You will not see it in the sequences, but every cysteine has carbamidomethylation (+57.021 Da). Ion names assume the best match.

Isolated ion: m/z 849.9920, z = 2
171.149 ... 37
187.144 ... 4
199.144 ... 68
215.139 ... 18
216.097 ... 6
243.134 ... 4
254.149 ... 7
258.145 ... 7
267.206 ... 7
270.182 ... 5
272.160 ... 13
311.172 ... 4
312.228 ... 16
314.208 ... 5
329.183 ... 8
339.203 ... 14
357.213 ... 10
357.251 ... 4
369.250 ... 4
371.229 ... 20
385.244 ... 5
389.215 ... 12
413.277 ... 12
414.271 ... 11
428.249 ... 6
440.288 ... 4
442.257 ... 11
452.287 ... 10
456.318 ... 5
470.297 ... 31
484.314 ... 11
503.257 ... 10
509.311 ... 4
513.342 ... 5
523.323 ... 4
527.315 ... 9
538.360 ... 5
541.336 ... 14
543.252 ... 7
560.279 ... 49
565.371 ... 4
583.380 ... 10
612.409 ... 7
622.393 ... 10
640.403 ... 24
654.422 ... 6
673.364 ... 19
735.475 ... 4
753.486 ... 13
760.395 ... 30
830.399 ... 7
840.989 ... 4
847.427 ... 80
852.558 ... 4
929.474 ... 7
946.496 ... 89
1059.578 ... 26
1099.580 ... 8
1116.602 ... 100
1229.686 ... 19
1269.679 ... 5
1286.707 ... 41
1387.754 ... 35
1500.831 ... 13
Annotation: 389.215 -> y3 +NQK, 503.257 -> y4 +N, 560.279 -> y5 +G, 673.364 -> y6 +I, 760.395 -> y7 +S, 847.427 -> y8 +S, 946.496 -> y9 +V, 1059.578 -> y10 +I, 1116.602 -> y11 +G, 1229.686 -> y12 +L, 1286.707 -> y13 +G, 1387.754 -> y14 +T, 1500.831 -> y15 +I, 199.144 -> b2 +VV, 312.228 -> b3 +I, 413.277 -> b4 +T, 470.297 -> b5 +G, 583.380 -> b6 +L, 640.403 -> b7 +G, 753.486 -> b8 +I, 852.558 -> b9 +V, 258.145 -> y2-NH3, 543.252 -> y5-NH3, 830.399 -> y8-NH3, 929.474 -> y9-NH3, 1099.580 -> y11-NH3, 1269.679 -> y13-NH3, 452.287 -> b5-H2O, 565.371 -> b6-H2O, 622.393 -> b7-H2O, 735.475 -> b8-H2O, 171.149 -> a2, 612.409 -> a7, 840.989 -> p-H2O(2+), 187.144 -> int IT-CO, 215.139 -> int IT, 254.149 -> int ITG-H2O, 270.182 -> int GIV, 272.160 -> int ITG, 314.208 -> int VIT, 329.183 -> int TGLG, 357.213 -> int GIVS, 371.229 -> int VITG, 385.244 -> int ITGL
Top hit: VVITGLGIVSSIGNNQK - near certain
PTMs: none
Precursor mass error: +1.1 ppm
Share of listed intensity explained: 87%
Precursor neutral mass: 1697.969 Da
Order taken from the database: N15-K17

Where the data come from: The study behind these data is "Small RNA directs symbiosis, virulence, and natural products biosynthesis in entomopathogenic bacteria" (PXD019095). The sample was prepared from Photorhabdus laumondii. For digestion, trypsin was used. Measured on Q Exactive.